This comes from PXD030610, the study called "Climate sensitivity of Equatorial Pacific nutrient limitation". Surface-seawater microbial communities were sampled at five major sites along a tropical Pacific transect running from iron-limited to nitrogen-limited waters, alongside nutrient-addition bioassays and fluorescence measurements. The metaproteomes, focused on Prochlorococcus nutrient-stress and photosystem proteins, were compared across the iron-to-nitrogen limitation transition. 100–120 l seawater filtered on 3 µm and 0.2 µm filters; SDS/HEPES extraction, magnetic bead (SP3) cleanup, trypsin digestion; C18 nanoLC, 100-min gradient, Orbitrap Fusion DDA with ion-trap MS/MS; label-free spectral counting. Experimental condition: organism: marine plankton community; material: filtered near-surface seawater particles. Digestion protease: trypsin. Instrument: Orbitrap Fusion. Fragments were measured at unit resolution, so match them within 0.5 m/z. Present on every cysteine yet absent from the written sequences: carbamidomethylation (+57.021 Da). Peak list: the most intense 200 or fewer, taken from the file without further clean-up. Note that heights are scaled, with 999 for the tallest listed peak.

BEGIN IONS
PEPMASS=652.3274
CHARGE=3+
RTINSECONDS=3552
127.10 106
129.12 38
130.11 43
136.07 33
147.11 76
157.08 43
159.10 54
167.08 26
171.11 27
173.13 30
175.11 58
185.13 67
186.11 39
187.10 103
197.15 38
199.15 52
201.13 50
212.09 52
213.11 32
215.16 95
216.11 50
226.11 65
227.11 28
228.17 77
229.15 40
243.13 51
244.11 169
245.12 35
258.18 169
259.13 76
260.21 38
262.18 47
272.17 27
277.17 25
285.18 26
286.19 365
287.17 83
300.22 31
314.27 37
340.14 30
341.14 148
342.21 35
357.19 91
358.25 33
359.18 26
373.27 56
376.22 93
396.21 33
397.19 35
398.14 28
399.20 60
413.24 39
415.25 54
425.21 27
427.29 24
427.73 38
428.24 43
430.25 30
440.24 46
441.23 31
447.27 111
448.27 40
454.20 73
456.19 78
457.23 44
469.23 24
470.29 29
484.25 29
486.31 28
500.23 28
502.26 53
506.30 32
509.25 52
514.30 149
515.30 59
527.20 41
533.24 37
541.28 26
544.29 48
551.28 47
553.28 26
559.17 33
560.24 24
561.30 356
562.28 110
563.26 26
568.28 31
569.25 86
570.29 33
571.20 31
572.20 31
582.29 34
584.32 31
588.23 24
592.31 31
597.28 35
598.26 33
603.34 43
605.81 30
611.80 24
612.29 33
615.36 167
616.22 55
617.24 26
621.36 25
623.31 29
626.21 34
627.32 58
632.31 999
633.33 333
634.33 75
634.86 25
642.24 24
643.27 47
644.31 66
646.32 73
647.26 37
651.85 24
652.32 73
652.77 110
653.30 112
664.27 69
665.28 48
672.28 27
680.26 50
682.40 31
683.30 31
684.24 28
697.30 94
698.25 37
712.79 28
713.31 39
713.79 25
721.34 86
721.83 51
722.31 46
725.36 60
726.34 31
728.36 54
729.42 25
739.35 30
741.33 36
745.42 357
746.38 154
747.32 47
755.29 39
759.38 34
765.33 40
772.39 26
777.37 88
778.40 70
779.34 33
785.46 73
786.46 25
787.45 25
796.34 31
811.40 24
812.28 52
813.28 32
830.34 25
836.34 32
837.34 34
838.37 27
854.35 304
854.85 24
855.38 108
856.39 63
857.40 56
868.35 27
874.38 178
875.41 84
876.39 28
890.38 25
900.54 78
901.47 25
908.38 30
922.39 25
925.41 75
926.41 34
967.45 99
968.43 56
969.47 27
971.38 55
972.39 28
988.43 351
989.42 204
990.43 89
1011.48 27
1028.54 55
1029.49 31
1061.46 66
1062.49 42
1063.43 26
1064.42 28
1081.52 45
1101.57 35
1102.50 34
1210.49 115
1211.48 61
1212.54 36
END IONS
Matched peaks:
- imm(W), 159.10
- y1, 175.11
- y2-H2O, 244.11
- a2, 258.18
- y2, 262.18
- b2, 286.19
- y3, 376.22
- b3, 399.20
- y4, 447.27
- y4 13C, 448.27
- b4, 514.30
- b4 13C, 515.30
- y5, 561.30
- y5 13C, 562.28
- y6, 632.31
- y6 13C, 633.33
- y13++, 721.34
- b6, 725.36
- b6 13C, 726.34
- y7, 745.42
- y7 13C, 746.38
- b7, 854.35
- y8, 874.38
- y8 13C, 875.41
- b8, 967.45
- b8 13C, 968.43
- y9, 988.43
- y9 13C, 989.42
- b9, 1081.52
- y10, 1101.57
- b10, 1210.49
- b10 13C, 1211.48
Candidate sequences:
  VWLDPNEINEIANANSR: 99%
Mass error: +3.0 ppm | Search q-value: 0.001